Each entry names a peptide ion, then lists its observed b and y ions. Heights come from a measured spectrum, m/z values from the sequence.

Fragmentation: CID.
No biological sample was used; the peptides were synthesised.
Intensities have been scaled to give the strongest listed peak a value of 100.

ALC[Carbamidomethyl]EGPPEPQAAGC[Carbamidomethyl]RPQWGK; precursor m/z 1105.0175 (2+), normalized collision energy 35
m/z 390.214 I 5 y3
m/z 531.223 I 7 b5
m/z 615.325 I 12 y5
m/z 628.276 I 2 b6
m/z 678.336 I 7 y12++
m/z 725.329 I 2 b7
m/z 742.857 I 2 y13++
m/z 771.426 I 7 y6
m/z 791.383 I 4 y14++
m/z 797.859 I 1 b15++
m/z 839.910 I 51 y15++
m/z 854.371 I 18 b8
m/z 868.420 I 66 y16++
m/z 910.414 I 2 b17++
m/z 931.457 I 9 y7
m/z 932.942 I 9 y17++
m/z 951.424 I 1 b9
m/z 988.478 I 32 y8
m/z 1003.454 I 10 b18++
m/z 1012.957 I 30 y18++
m/z 1031.965 I 9 b19++
m/z 1059.515 I 30 y9
m/z 1069.499 I 6 y19++
m/z 1079.483 I 6 b10
m/z 1130.552 I 15 y10
m/z 1150.520 I 5 b11
m/z 1221.557 I 9 b12
m/z 1258.611 I 2 y11
m/z 1278.578 I 2 b13
m/z 1355.664 I 100 y12
m/z 1438.609 I 2 b14
m/z 1484.706 I 5 y13
m/z 1581.759 I 12 y14
m/z 1594.710 I 20 b15
m/z 1678.812 I 12 y15
m/z 1735.833 I 5 y16
m/z 1819.821 I 4 b17
m/z 1864.876 I 2 y17

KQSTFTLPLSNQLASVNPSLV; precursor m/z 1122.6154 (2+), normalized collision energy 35
m/z 415.255 I 19 y4
m/z 445.241 I 2 b4
m/z 529.298 I 15 y5
m/z 592.309 I 5 b5
m/z 628.366 I 2 y6
m/z 693.357 I 7 b6
m/z 715.398 I 5 y7
m/z 729.901 I 1 b13++
m/z 765.420 I 1 b14++
m/z 786.436 I 6 y8
m/z 806.441 I 94 b7
m/z 808.936 I 2 b15++
m/z 858.470 I 3 b16++
m/z 899.520 I 5 y9
m/z 903.493 I 4 b8
m/z 915.491 I 8 b17++
m/z 964.018 I 4 b18++
m/z 1007.534 I 11 b19++
m/z 1016.578 I 17 b9
m/z 1027.578 I 5 y10
m/z 1064.076 I 30 b20++
m/z 1103.609 I 15 b10
m/z 1141.621 I 2 y11
m/z 1217.652 I 9 b11
m/z 1228.653 I 5 y12
m/z 1341.737 I 2 y13
m/z 1345.711 I 9 b12
m/z 1438.790 I 100 y14
m/z 1458.795 I 18 b13
m/z 1529.832 I 30 b14
m/z 1551.874 I 9 y15
m/z 1616.864 I 6 b15
m/z 1652.922 I 4 y16
m/z 1715.933 I 43 b16
m/z 1799.990 I 2 y17
m/z 1829.976 I 42 b17
m/z 1988.070 I 1 y19

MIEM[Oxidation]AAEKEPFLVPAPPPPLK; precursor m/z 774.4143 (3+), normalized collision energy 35
m/z 324.708 I 3 y6++
m/z 408.753 I 15 y8++
m/z 458.287 I 2 y9++
m/z 551.355 I 1 y5
m/z 636.889 I 2 y12++
m/z 647.296 I 2 b11++
m/z 648.408 I 8 y6
m/z 663.284 I 2 b6
m/z 703.838 I 18 b12++
m/z 719.445 I 2 y7
m/z 753.373 I 100 b13++
m/z 765.458 I 4 y14++
m/z 792.327 I 2 b7
m/z 801.899 I 2 b14++
m/z 816.498 I 72 y8
m/z 837.417 I 6 b15++
m/z 915.566 I 3 y9
m/z 1049.464 I 2 b9
m/z 1406.669 I 1 b12
m/z 1505.738 I 5 b13

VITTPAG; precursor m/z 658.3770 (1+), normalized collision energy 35
m/z 213.160 I 8 b2
m/z 244.129 I 100 y3
m/z 314.207 I 2 b3
m/z 345.177 I 19 y4
m/z 415.255 I 45 b4
m/z 446.225 I 28 y5
m/z 512.308 I 4 b5
m/z 559.309 I 1 y6
m/z 583.345 I 25 b6

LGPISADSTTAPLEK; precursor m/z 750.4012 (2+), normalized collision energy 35
m/z 268.166 I 4 b3
m/z 276.155 I 3 y2
m/z 381.250 I 8 b4
m/z 389.239 I 3 y3
m/z 468.282 I 10 b5
m/z 486.292 I 100 y4
m/z 539.319 I 11 b6
m/z 557.329 I 25 y5
m/z 654.346 I 14 b7
m/z 658.377 I 18 y6
m/z 665.348 I 100 y13++
m/z 693.859 I 10 y14++
m/z 741.378 I 20 b8
m/z 759.425 I 11 y7
m/z 842.425 I 4 b9
m/z 846.457 I 28 y8
m/z 943.473 I 9 b10
m/z 961.484 I 49 y9
m/z 1014.510 I 33 b11
m/z 1032.521 I 49 y10
m/z 1119.553 I 78 y11
m/z 1224.647 I 3 b13
m/z 1232.637 I 4 y12
m/z 1353.690 I 5 b14

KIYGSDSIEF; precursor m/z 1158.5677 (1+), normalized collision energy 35
m/z 405.250 I 6 b3
m/z 462.271 I 2 b4
m/z 549.303 I 6 b5
m/z 610.272 I 1 y5
m/z 664.330 I 43 b6
m/z 751.362 I 13 b7
m/z 754.325 I 3 y7
m/z 864.446 I 92 b8
m/z 917.389 I 24 y8
m/z 993.489 I 100 b9
m/z 1030.473 I 6 y9

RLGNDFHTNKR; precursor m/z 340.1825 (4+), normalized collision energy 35
m/z 175.119 I 4 y1
m/z 219.126 I 4 y5+++
m/z 259.656 I 7 y4++
m/z 268.149 I 100 y6+++
m/z 270.192 I 23 b2
m/z 278.646 I 3 b5++
m/z 303.214 I 1 y2
m/z 306.491 I 11 y7+++
m/z 327.214 I 33 b3
m/z 328.185 I 37 y5++
m/z 344.505 I 2 y8+++
m/z 352.180 I 2 b6++
m/z 363.513 I 3 y9+++
m/z 401.720 I 27 y6++
m/z 417.257 I 1 y3
m/z 441.257 I 10 b4
m/z 459.233 I 44 y7++
m/z 516.255 I 6 y8++
m/z 518.305 I 3 y4
m/z 528.255 I 1 b9++
m/z 544.765 I 2 y9++
m/z 556.284 I 11 b5

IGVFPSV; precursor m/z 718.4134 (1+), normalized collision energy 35
m/z 205.118 I 1 y2
m/z 270.181 I 6 b3
m/z 302.171 I 100 y3
m/z 417.250 I 19 b4
m/z 449.239 I 41 y4
m/z 514.302 I 14 b5
m/z 548.308 I 3 y5
m/z 601.334 I 32 b6
m/z 605.329 I 4 y6

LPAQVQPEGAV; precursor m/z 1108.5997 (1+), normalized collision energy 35
m/z 410.240 I 4 b4
m/z 472.240 I 19 y5
m/z 509.308 I 9 b5
m/z 600.299 I 14 y6
m/z 637.367 I 100 b6
m/z 699.367 I 3 y7
m/z 827.426 I 6 y8
m/z 863.462 I 27 b8
m/z 898.463 I 6 y9
m/z 920.484 I 18 b9
m/z 991.521 I 94 b10
m/z 995.516 I 11 y10